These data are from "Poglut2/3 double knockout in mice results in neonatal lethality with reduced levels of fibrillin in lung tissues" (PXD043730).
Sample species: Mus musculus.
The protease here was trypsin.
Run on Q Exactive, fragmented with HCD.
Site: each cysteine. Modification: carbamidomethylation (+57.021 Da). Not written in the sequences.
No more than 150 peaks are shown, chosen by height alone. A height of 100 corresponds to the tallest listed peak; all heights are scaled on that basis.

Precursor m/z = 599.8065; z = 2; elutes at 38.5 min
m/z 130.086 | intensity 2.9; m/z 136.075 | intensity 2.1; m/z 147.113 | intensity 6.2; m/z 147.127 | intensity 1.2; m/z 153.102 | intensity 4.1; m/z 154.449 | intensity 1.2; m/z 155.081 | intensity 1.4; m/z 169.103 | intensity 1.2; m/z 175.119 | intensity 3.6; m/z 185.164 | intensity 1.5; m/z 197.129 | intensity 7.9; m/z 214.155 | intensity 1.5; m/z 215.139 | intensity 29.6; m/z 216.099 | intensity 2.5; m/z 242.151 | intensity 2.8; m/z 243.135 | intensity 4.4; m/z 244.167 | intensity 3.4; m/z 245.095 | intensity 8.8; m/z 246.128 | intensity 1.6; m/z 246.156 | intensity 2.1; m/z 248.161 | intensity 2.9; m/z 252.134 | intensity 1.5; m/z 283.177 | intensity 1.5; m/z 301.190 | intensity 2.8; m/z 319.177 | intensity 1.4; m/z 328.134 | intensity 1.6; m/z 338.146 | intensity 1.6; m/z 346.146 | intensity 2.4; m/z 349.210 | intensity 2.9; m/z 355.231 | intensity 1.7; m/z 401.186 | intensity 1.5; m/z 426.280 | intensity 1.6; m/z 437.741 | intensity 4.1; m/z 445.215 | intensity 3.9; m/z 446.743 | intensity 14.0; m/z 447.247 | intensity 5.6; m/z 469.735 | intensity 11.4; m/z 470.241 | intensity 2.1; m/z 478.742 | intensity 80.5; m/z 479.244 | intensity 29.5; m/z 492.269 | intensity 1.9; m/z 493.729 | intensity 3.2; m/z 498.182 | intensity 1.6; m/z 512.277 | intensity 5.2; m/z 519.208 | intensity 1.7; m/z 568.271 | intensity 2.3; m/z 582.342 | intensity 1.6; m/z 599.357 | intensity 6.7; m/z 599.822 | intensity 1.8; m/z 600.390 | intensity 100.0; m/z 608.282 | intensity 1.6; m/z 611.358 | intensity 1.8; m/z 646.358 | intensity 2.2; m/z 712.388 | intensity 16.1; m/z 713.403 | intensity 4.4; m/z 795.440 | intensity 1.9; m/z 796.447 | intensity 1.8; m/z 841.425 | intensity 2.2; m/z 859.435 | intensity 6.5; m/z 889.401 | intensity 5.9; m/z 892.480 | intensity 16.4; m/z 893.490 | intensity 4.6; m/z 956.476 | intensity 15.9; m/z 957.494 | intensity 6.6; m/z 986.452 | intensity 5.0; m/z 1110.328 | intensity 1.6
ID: EIPM[Oxidation]TVYTTK
P(correct): 0.99
Mods: oxidation on M4; Chemical formula: C53H87N11O18S; Theoretical neutral mass: 1197.5951 Da; Mass error: +2.8 ppm; Intensity explained: 57%; Bond coverage: 7 of 9; Protein: Periostin (Postn, Q62009); Residues: 665-674; Taxon: Mus musculus; Order taken from the database: E1-I2, T5-V6
Labelled peaks: 130.086: y1-NH3; 136.075: Y immonium; 147.113: y1; 215.139: a2; 243.135: b2; 245.095: internal PM[Oxidation]; 248.161: y2; 328.134: internal PM[Oxidation]T-H2O; 346.146: internal PM[Oxidation]T; 349.210: y3; 445.215: internal PM[Oxidation]TV; 446.743: y8-CH4SO(2+); 447.247: y8-CH4SO(2+) isotope; 469.735: y8-H2O(2+); 470.241: y8-H2O(2+) isotope; 478.742: y8(2+); 479.244: y8(2+) isotope; 512.277: y4; 712.388: y6; 841.425: y7-H2O; 859.435: y7; 892.480: y8-CH4SO; 893.490: y8-CH4SO isotope; 956.476: y8